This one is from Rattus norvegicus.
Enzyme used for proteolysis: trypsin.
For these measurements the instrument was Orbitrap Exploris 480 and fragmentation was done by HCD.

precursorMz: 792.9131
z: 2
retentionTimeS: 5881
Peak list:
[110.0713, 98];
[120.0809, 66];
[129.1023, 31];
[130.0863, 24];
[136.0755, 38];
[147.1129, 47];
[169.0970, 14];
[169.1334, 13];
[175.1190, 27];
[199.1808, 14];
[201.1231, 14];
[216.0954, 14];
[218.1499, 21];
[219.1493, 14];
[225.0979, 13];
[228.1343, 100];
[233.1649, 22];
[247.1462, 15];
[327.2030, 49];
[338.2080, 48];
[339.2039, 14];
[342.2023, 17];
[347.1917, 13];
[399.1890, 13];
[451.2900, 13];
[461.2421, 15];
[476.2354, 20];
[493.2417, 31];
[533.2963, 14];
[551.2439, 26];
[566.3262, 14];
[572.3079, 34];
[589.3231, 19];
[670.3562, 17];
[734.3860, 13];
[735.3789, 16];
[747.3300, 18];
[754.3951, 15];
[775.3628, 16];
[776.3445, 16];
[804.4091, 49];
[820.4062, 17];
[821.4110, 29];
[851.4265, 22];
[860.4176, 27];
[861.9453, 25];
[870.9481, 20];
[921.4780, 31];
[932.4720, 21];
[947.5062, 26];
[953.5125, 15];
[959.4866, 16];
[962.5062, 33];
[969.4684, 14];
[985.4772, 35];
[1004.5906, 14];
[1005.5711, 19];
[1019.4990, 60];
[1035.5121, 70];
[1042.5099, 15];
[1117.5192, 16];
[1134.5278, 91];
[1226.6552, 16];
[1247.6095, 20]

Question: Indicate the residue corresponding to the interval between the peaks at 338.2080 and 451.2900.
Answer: The difference is 113.0820, which corresponds to leucine or isoleucine (L/I), residue mass 113.0841.

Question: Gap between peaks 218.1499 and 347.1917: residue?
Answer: The spacing comes out at 129.0418. That corresponds to glutamate (E), residue mass 129.0426.

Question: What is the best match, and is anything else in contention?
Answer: [Gln->pyro-Glu]-QLLLDSQSQLEEAK
Chance of being right: 0.99

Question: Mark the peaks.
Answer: y1-H2O (129.10), y1-NH3 (130.09), y1 (147.11), y2-NH3 (201.12), y2 (218.15), b3 (338.21), int. LLD (342.20), y3 (347.19), b4 (451.29), y4 (476.24), y5 (589.32), y7 (804.41), y8 (932.47), y9 (1019.50), y10 (1134.53), y11 (1247.61)

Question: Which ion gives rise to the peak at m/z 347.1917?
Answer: It is y3 at m/z 347.1917: the last 3 residues (EAK), charge 1+.